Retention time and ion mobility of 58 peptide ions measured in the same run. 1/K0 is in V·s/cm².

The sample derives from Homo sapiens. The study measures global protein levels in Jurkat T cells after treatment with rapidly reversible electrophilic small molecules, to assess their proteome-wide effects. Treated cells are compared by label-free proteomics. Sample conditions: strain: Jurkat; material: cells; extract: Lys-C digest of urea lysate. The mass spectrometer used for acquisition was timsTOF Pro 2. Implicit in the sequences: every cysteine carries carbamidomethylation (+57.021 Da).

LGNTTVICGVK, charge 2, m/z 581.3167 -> 1/K0 0.880, RT 25.7 min
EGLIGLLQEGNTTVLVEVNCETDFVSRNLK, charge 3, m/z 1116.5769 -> 1/K0 1.097, RT 52.5 min
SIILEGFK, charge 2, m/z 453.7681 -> 1/K0 0.767, RT 34.7 min
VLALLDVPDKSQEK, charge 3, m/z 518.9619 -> 1/K0 0.810, RT 32.4 min
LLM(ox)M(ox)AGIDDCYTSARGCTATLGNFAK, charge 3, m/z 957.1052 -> 1/K0 1.007, RT 33.5 min
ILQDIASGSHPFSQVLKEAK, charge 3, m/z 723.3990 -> 1/K0 0.976, RT 32.9 min
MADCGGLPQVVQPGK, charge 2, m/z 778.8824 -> 1/K0 0.994, RT 29.5 min
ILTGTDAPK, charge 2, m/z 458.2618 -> 1/K0 0.799, RT 19.9 min
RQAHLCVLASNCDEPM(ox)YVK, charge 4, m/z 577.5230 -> 1/K0 0.865, RT 25.5 min
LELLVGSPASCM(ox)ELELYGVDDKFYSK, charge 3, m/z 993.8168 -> 1/K0 1.102, RT 43.3 min
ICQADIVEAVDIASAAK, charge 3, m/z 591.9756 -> 1/K0 0.855, RT 41.0 min
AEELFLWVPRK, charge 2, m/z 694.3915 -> 1/K0 0.972, RT 38.7 min
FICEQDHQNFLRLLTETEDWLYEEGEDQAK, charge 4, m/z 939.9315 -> 1/K0 0.924, RT 51.6 min
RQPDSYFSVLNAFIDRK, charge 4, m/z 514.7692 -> 1/K0 0.762, RT 42.8 min
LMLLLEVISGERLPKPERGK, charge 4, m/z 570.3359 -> 1/K0 0.836, RT 41.9 min
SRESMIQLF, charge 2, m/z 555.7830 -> 1/K0 0.837, RT 39.3 min
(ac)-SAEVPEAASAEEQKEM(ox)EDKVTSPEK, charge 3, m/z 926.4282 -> 1/K0 1.062, RT 25.7 min
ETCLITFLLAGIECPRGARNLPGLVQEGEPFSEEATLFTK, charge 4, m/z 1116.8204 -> 1/K0 1.046, RT 54.2 min
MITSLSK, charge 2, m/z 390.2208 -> 1/K0 0.714, RT 22.1 min
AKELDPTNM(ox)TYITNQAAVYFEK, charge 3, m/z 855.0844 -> 1/K0 0.965, RT 35.8 min
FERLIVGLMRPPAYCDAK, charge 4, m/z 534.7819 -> 1/K0 0.861, RT 35.3 min
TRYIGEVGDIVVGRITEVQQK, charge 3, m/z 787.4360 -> 1/K0 1.000, RT 35.9 min
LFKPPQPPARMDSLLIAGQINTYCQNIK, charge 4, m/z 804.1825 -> 1/K0 1.054, RT 39.5 min
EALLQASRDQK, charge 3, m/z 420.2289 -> 1/K0 0.731, RT 19.1 min
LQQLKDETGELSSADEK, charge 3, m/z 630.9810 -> 1/K0 0.871, RT 23.9 min
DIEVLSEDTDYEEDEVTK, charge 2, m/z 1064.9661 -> 1/K0 1.152, RT 34.7 min
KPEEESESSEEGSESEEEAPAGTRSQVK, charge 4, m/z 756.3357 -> 1/K0 0.902, RT 16.9 min
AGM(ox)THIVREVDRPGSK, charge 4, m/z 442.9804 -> 1/K0 0.731, RT 15.7 min
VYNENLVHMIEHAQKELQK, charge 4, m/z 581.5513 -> 1/K0 0.818, RT 36.3 min
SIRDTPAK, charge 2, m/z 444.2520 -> 1/K0 0.755, RT 12.3 min
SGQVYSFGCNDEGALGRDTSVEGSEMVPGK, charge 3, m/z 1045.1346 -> 1/K0 0.998, RT 32.7 min
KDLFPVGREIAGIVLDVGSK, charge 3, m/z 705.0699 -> 1/K0 0.847, RT 45.3 min
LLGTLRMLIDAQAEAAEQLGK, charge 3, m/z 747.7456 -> 1/K0 0.884, RT 47.1 min
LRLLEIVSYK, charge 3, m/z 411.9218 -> 1/K0 0.730, RT 36.3 min
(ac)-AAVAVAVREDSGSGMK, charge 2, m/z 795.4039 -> 1/K0 1.076, RT 32.2 min
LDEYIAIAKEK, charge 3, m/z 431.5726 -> 1/K0 0.728, RT 27.1 min
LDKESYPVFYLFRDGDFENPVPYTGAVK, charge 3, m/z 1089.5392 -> 1/K0 1.065, RT 44.8 min
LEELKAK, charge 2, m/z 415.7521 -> 1/K0 0.761, RT 15.9 min
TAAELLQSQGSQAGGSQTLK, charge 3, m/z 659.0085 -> 1/K0 0.923, RT 27.2 min
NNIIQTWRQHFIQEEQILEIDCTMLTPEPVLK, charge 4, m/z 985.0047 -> 1/K0 0.982, RT 50.1 min
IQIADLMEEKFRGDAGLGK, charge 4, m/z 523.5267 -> 1/K0 0.824, RT 37.7 min
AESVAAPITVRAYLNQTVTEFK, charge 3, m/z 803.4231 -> 1/K0 0.960, RT 40.9 min
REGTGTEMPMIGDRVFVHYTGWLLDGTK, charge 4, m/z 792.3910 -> 1/K0 0.978, RT 42.8 min
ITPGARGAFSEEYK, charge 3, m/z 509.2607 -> 1/K0 0.757, RT 23.3 min
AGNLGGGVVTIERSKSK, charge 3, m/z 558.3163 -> 1/K0 0.814, RT 21.7 min
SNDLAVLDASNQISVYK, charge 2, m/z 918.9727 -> 1/K0 1.098, RT 37.0 min
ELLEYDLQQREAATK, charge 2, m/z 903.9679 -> 1/K0 1.098, RT 28.9 min
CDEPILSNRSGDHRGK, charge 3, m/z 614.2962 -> 1/K0 0.784, RT 15.9 min
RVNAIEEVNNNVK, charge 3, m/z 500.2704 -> 1/K0 0.799, RT 22.2 min
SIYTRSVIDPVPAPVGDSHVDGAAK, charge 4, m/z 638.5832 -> 1/K0 0.915, RT 30.2 min
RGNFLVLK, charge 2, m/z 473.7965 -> 1/K0 0.801, RT 27.5 min
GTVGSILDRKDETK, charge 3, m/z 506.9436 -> 1/K0 0.758, RT 21.4 min
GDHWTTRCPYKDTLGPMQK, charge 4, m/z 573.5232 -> 1/K0 0.826, RT 24.2 min
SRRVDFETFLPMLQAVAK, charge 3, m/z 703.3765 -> 1/K0 0.846, RT 44.7 min
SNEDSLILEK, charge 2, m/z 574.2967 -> 1/K0 0.856, RT 27.6 min
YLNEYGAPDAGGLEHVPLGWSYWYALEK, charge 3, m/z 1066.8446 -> 1/K0 1.062, RT 47.3 min
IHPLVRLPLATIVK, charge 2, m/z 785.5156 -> 1/K0 1.078, RT 36.4 min
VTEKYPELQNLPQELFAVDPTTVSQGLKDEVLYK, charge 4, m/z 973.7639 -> 1/K0 1.086, RT 47.3 min